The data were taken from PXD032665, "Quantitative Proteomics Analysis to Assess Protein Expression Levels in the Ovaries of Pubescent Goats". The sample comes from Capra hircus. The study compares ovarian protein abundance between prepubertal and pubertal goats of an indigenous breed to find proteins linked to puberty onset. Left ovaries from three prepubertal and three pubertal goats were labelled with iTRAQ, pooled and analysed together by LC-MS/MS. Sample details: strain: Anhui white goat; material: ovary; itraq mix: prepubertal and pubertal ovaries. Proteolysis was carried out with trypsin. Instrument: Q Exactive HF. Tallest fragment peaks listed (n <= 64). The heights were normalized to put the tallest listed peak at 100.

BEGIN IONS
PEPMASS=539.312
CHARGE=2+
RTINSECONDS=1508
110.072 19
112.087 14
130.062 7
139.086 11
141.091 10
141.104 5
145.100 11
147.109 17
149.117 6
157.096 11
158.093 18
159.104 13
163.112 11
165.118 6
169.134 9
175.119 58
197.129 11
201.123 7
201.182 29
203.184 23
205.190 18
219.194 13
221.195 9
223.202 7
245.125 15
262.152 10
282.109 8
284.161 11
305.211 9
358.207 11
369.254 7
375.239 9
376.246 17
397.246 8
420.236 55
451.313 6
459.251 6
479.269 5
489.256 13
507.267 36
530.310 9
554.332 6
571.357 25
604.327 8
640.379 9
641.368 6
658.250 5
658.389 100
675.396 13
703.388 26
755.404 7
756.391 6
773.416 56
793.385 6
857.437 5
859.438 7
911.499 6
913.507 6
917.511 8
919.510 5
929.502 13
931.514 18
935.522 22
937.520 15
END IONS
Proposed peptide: (itraq8)-DSPVLSR
Assignment confidence: 0.99
Mods: an iTRAQ 8-plex tag on the N-terminus | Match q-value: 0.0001 | Precursor neutral mass: 1076.609 Da | Order not shown by the fragments: none
Ion assignments:
| m/z | ion |
|---|---|
| 112.087 | Imm-R-NH3 |
| 158.093 | y1-NH3 |
| 169.134 | int PV-CO |
| 175.119 | y1 |
| 197.129 | int PV |
| 201.123 | int LS |
| 245.125 | y2-NH3 |
| 262.152 | y2 |
| 284.161 | int SPV |
| 305.211 | intact tag |
| 358.207 | y3-NH3 |
| 375.239 | y3 |
| 397.246 | int SPVL |
| 420.236 | b1 |
| 479.269 | a2 |
| 489.256 | b2-H2O |
| 507.267 | b2 |
| 530.310 | precursor-H2O^2 |
| 554.332 | y5-NH3 |
| 571.357 | y5 |
| 604.327 | b3 |
| 640.379 | y6-H2O |
| 641.368 | y6-NH3 |
| 658.389 | y6 |
| 675.396 | a4 |
| 703.388 | b4 |